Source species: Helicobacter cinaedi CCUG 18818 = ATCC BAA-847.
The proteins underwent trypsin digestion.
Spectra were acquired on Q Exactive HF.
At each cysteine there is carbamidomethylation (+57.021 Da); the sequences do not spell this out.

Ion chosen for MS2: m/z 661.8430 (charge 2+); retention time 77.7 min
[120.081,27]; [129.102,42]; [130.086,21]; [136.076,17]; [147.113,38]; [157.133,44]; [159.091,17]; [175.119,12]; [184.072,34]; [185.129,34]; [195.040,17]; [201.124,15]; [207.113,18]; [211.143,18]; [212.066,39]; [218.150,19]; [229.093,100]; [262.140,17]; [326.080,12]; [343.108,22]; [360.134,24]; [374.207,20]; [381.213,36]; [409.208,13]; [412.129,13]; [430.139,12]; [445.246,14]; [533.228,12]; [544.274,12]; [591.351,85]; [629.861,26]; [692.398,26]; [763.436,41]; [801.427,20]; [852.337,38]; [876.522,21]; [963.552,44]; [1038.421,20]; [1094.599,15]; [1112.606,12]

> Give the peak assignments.
y1 +K 147.113
y2 +A 218.150
y3 +Y 381.213
y5 +PL 591.351
y6 +T 692.398
y7 +A 763.436
y8 +L 876.522
y9 +S 963.552
y10 +M 1094.599
b2 +NN 229.093
b3 +M 360.134
y1-18 129.102
y1-17 130.086
y2-17 201.124
b2-17 212.066
b3-17 343.108
b4-17 430.139
internal LA-28 157.133
internal LA 185.129
internal PL 211.143
internal PLY 374.207
internal PLYA 445.246
Imm-Y 136.076

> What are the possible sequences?
NNMSLATPLYAK [99%]